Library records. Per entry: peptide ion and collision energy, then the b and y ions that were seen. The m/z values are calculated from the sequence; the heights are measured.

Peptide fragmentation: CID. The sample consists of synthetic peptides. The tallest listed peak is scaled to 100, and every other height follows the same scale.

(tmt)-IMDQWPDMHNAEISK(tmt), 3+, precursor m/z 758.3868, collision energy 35
343.254|6 [b1]
376.276|21 [y1]
463.308|89 [y2]
474.295|5 [b2]
514.290|19 [y7 2+]
576.392|73 [y3]
579.811|65 [y8 2+]
589.322|75 [b3]
637.324|2 [y9 2+]
685.850|48 [y10 2+]
692.323|64 [b9 2+]
705.434|65 [y4]
717.380|27 [b4]
749.344|50 [b10 2+]
776.472|75 [y5]
778.890|9 [y11 2+]
784.863|75 [b11 2+]
842.919|15 [y12 2+]
849.384|100 [b12 2+]
890.514|87 [y6]
900.433|4 [y13 2+]
903.460|75 [b5]
905.926|31 [b13 2+]
949.442|5 [b14 2+]
965.953|9 [y14 2+]
1000.512|2 [b6]
1027.573|13 [y7]
1115.539|87 [b7]
1158.614|2 [y8]
1246.580|34 [b8]
1273.641|2 [y9]
1370.694|6 [y10]
1383.639|1 [b9]

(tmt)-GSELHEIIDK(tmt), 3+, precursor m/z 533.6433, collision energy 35
302.697|1 [y3 2+]
376.276|24 [y1]
377.208|43 [b5 2+]
423.760|1 [y5 2+]
441.730|100 [b6 2+]
491.303|43 [y2]
492.290|16 [y6 2+]
498.272|56 [b7 2+]
503.266|20 [b3]
548.832|14 [y7 2+]
554.814|20 [b8 2+]
604.387|61 [y3]
612.327|17 [b9 2+]
613.353|2 [y8 2+]
616.350|23 [b4]
656.869|2 [y9 2+]
717.471|32 [y4]
753.409|6 [b5]
846.513|13 [y5]
882.452|2 [b6]

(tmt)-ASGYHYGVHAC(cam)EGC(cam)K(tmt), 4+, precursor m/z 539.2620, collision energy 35
268.657|2 [y2 2+]
297.168|5 [y3 2+]
301.207|2 [b1]
361.689|2 [y4 2+]
364.171|1 [y7 3+]
373.195|20 [b5 2+]
376.276|20 [y1]
388.239|1 [b2]
401.203|15 [b9 3+]
416.201|2 [y9 3+]
424.882|8 [b10 3+]
441.704|7 [y5 2+]
445.261|6 [b3]
454.727|8 [b6 2+]
470.555|4 [y10 3+]
477.223|8 [y6 2+]
478.226|24 [b11 3+]
483.238|9 [b7 2+]
516.241|22 [y11 3+]
521.240|100 [b12 3+]
532.772|11 [b8 2+]
545.752|5 [y7 2+]
570.596|2 [y12 3+]
589.603|3 [y13 3+]
593.328|39 [y3]
595.286|6 [y8 2+]
601.301|32 [b9 2+]
608.324|26 [b4]
618.614|4 [y14 3+]
623.797|16 [y9 2+]
636.820|21 [b10 2+]
705.329|37 [y10 2+]
716.835|6 [b11 2+]
722.370|16 [y4]
745.383|5 [b5]
773.858|4 [y11 2+]
781.356|8 [b12 2+]
809.867|7 [b13 2+]
882.401|4 [y5]
883.901|2 [y13 2+]
953.438|3 [y6]
1064.536|3 [b8]

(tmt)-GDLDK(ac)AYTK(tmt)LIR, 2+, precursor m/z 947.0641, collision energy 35
287.192|3 [b1]
288.203|1 [y2]
401.287|4 [y3]
402.219|33 [b2]
515.303|12 [b3]
547.350|1 [y7 2+]
630.330|100 [b4]
632.403|66 [y8 2+]
689.916|8 [y9 2+]
746.458|74 [y10 2+]
758.545|14 [y4]
800.435|18 [b5]
803.972|34 [y11 2+]
859.593|51 [y5]
871.472|19 [b6]
1022.656|21 [y6]
1034.536|10 [b7]
1093.693|23 [y7]
1135.583|4 [b8]
1263.799|97 [y8]
1378.826|14 [y9]
1491.910|33 [y10]
1492.841|18 [b9]
1605.925|6 [b10]
1606.937|7 [y11]
1719.009|19 [b11]